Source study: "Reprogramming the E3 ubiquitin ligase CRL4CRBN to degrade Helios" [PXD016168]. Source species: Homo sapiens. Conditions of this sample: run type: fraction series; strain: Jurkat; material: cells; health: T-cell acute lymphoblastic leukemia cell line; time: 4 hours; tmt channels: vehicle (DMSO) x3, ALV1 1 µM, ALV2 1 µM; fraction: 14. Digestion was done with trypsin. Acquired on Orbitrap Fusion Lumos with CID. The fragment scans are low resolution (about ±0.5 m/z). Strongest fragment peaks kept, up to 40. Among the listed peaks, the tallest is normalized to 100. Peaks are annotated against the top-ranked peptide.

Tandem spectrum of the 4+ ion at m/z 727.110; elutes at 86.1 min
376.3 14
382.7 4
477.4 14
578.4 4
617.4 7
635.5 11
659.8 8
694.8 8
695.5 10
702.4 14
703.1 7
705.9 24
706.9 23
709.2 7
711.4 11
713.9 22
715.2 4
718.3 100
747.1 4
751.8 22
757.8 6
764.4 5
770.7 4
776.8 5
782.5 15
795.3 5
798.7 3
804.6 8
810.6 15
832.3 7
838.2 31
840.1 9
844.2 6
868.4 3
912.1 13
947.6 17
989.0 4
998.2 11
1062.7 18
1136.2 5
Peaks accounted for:
m/z 376.3: y1
m/z 477.4: y2
m/z 578.4: y3
m/z 617.4: y4-H2O
m/z 635.5: y4
m/z 695.5: b5-H2O
m/z 747.1: b12²⁺
m/z 764.4: y5-H2O
m/z 782.5: y5
m/z 798.7: y21³⁺
m/z 840.1: b14²⁺
m/z 868.4: b15²⁺
m/z 912.1: b16²⁺
m/z 947.6: b17²⁺
m/z 989.0: b18-H2O²⁺
m/z 998.2: b18²⁺
m/z 1062.7: b19²⁺
m/z 1136.2: b20²⁺
Matches:
1) (tmt)-DAPSLEEVEGHVADGSATEM(ox)GTTK(tmt) | 0.99
PTMs: a TMT 6/10/11-plex tag on the N-terminus, oxidation on M20 and a TMT 6/10/11-plex tag on K24
Formula: C115[13C]8H199N29[15N]2O47S
Share of listed intensity explained: 33%
Bond coverage: 12 of 23
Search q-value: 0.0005
Protein match: Condensin complex subunit 2 (NCAPH, Q15003)
Species: Homo sapiens
Neutral mass: 2904.411 Da
Stretches of unproven order: D1-P3, S4-V12, A13-D14